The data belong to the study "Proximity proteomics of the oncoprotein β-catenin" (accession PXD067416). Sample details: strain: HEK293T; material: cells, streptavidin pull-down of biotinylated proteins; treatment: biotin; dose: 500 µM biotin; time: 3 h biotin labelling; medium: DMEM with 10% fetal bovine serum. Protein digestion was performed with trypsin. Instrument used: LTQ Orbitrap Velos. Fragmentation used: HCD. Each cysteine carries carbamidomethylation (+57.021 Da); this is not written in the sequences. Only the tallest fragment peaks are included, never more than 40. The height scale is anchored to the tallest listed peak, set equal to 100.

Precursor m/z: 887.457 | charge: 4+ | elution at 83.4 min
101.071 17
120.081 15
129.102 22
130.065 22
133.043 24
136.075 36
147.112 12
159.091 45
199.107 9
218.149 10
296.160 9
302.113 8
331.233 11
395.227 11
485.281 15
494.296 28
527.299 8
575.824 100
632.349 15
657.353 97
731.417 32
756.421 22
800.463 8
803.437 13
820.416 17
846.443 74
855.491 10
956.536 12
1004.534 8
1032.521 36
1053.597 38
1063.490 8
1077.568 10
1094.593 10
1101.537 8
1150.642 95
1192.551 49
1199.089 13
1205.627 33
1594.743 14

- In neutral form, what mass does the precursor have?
  Take the m/z, subtract 1.00728, multiply what remains by 4, and you get 3545.799 Da.

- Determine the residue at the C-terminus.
  Lysine (K).

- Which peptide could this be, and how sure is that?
  RSIQFVDWCPTGFKVGINYQPPTVVPGGDLAK, probability 0.99

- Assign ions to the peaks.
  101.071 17 Imm-Q
120.081 15 Imm-F
129.102 22 y1-H2O
130.065 22 ?
133.043 24 Imm-C(cam)
136.075 36 Imm-Y
147.112 12 y1
159.091 45 Imm-W
199.107 9 internal-PT
218.149 10 y2
296.160 9 internal-PPT
302.113 8 internal-DW
331.233 11 y3
395.227 11 internal-PPTV
485.281 15 b4
494.296 28 internal-PPTVV
527.299 8 y11^2+
575.824 100 y12^2+
632.349 15 b5
657.353 97 y7
731.417 32 b6
756.421 22 y8
800.463 8 ?
803.437 13 ?
820.416 17 ?
846.443 74 b7
855.491 10 y9
956.536 12 y10
1004.534 8 ?
1032.521 36 b8
1053.597 38 y11
1063.490 8 ?
1077.568 10 ?
1094.593 10 ?
1101.537 8 ?
1150.642 95 y12
1192.551 49 b9
1199.089 13 b20^2+
1205.627 33 ?
1594.743 14 b13

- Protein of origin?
  Tubulin alpha-1B chain (TUBA1B, P68363), residues 339 to 370; number of other genes with the same peptide: 1.

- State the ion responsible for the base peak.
  For m/z 575.824, the assignment is y12^2+: the last 12 residues (PPTVVPGGDLAK), charge 2+.